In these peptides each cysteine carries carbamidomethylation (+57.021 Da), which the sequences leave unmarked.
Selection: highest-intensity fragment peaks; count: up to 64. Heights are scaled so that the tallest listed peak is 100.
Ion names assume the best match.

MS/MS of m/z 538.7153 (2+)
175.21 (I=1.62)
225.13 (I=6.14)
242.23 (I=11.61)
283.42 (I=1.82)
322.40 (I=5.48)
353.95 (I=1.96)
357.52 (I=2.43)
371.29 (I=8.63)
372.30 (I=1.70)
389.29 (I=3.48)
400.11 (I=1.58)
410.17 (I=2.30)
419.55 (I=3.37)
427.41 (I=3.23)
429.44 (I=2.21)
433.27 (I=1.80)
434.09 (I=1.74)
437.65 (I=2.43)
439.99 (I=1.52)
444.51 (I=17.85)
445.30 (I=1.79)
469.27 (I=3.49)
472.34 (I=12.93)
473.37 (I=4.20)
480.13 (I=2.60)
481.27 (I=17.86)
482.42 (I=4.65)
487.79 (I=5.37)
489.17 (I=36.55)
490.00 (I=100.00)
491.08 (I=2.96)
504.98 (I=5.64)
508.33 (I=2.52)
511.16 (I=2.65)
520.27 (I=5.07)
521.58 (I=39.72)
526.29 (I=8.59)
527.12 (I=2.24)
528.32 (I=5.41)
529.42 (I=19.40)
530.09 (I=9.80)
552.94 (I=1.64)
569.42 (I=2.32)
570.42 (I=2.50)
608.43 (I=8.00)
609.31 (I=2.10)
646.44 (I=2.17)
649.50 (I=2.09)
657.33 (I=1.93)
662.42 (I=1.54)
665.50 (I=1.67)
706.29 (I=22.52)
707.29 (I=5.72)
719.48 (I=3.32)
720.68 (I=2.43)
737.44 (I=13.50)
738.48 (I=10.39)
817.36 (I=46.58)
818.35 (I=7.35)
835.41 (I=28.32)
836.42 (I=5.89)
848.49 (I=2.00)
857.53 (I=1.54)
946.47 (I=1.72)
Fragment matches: [(175.21, "y1"), (322.40, "y2"), (489.17, "y3"), (706.29, "y5"), (835.41, "y6"), (242.23, "b2"), (371.29, "b3"), (608.43, "y5-H3PO4"), (737.44, "y6-H3PO4"), (817.36, "y6-H2O"), (225.13, "b2-NH3"), (570.42, "b5-H2O"), (657.33, "b6-H3PO4"), (490.00, "precursor-H3PO4^2"), (530.09, "precursor-H2O^2"), (372.30, "b3 M+1"), (609.31, "y5-H3PO4 M+1"), (707.29, "y5 M+1"), (836.42, "y6 M+1")]
Candidates:
  LQEGCS[Phospho]FR, 99%
PTMs: phosphorylation on S6
Formula: C41H66N13O17PS
Mass error: +0.2 ppm
Explained intensity: 58%
Cleavages seen: 5 of 7
From protein: Small ribosomal subunit protein eS27w (RPS27D, Q8L953)
Position in protein: 75-82
Neutral mass: 1075.416 Da

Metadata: Source organism: Arabidopsis thaliana. Conditions of this sample: strain: Columbia-0; genotype: wild type; time: 10 d growth, 5 min treatment; medium: modified Murashige and Skoog liquid medium with 1% sucrose; extract: soluble fraction, phosphopeptides enriched by TiO2; fraction: SCX fraction 5. What were the spectra measured on? LTQ Orbitrap. Fragment tolerance: 0.5 m/z.